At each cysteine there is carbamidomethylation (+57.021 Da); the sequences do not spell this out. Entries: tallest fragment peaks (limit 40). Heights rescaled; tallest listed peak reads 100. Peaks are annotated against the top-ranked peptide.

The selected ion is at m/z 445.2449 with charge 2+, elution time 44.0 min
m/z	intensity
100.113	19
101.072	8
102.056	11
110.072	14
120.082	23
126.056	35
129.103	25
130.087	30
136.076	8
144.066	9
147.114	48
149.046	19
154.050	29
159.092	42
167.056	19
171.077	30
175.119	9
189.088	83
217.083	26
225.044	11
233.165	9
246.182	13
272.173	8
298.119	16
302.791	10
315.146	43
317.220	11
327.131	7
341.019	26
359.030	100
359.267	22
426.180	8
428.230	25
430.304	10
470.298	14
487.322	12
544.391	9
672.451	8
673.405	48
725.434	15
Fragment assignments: 147.114: y1, 246.182: y2, 359.267: y3, 487.322: y4, 673.405: y5, 217.083: b2, 129.103: y1-H2O, 130.087: y1-NH3, 470.298: y4-NH3, 189.088: a2, 428.230: internal WQL, 101.072: Imm-Q, 102.056: Imm-E, 159.092: Imm-W
Suggested sequence: SEWQLVK (high, 99%)
Elemental formula: C41H64N10O12; Monoisotopic mass: 888.4705 Da; Precursor error: +5.3 ppm; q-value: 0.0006; Neutral mass: 888.475 Da; Stretches of unproven order: S1-E2

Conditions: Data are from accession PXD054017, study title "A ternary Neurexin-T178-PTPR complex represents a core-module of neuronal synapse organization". Species in the dataset: Mus musculus and Rattus norvegicus. Digested with trypsin. Fragmentation: HCD.